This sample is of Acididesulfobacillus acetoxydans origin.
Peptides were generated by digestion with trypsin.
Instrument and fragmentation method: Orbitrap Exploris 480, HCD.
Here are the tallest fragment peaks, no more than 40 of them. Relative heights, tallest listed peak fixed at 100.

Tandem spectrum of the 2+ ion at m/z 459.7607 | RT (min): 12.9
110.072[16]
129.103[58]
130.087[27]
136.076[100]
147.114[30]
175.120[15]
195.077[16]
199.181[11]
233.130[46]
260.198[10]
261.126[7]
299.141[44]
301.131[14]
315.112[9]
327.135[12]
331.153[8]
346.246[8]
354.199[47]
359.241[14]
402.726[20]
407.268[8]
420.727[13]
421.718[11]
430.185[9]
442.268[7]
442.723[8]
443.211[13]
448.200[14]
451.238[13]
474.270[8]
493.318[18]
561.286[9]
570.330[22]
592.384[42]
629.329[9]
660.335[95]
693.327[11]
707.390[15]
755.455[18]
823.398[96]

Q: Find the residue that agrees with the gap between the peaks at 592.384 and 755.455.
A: Peak-to-peak difference 163.071; matches tyrosine (Y), residue mass 163.063.

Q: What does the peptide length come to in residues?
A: It has 7 residues.

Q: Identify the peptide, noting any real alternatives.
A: YYVFKAK
Posterior probability: 0.99

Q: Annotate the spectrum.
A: y1-H2O (129.103), y1-NH3 (130.087), immonium Y (136.076), y1 (147.114), a2 (299.141), b2 (327.135), y3 (346.246), y4 (493.318), y5 (592.384), y6 (755.455)
Probable second peptide in the scan: PYGEDALR/2 at m/z 460.73, with y1 (175.120), b2 (261.126), y3 (359.241), y4 (474.270), y6 (660.335), y7 (823.398)